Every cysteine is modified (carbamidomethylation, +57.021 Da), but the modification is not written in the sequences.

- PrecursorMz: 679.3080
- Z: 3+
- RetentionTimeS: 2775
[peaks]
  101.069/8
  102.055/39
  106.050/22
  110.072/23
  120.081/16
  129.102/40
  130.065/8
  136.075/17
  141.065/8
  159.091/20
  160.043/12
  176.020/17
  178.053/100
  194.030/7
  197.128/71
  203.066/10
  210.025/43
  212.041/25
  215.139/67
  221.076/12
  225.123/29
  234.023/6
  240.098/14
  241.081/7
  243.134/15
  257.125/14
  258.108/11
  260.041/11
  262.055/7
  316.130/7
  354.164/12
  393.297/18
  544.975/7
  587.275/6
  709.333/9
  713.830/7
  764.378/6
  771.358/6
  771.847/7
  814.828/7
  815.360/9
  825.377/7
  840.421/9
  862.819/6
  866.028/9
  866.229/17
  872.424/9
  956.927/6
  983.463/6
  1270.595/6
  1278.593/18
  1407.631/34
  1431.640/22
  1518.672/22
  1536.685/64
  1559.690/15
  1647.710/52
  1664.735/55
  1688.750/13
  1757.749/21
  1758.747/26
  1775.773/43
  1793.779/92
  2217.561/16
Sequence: ELEQEEERLSKEWEDS
How sure: 0.90
Close rivals: n/a
PTMs: none | Elemental formula: C85H130N22O36 | Precursor error: +0.2 ppm | Intensity explained: 48% | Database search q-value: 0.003 | From protein: Chromogranin-A (CHGA, P10645) | Organism: Homo sapiens | Order not shown by the fragments: E1-L2, E7-E14
Peaks accounted for: immonium Q 101.069; a1 102.055; y1 106.050; immonium W 159.091; y2-H2O 203.066; a2 215.139; y2 221.076; b2-H2O 225.123; int(EQ-H2O) 240.098; b2 243.134; int(EQ) 258.108; int(EW) 316.130; b3-H2O 354.164; b15-H2O 2+ 956.927; y10 1278.593; y11 1407.631; y12-H2O 1518.672; y12 1536.685; y13-NH3 1647.710; y13 1664.735; y14-H2O 1775.773; y14 1793.779

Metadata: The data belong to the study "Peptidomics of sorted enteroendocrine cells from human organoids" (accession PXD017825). Sample origin: Homo sapiens. FACS-sorted cells collected in 6 M guanidine HCl, freeze-thawed, 80% acetonitrile precipitation, aqueous phase SPE, reduction and alkylation; nano LC-MS/MS on Q Exactive Plus, data-dependent acquisition, PEAKS search. The sample: strain: hGLU-Venus ileal organoid line; material: FACS-sorted cells from ileal organoids; genotype: Venus knock-in at proglucagon locus; extract: peptide extract (acetonitrile precipitation, SPE, reduced and alkylated). The workflow contained no protease digestion step.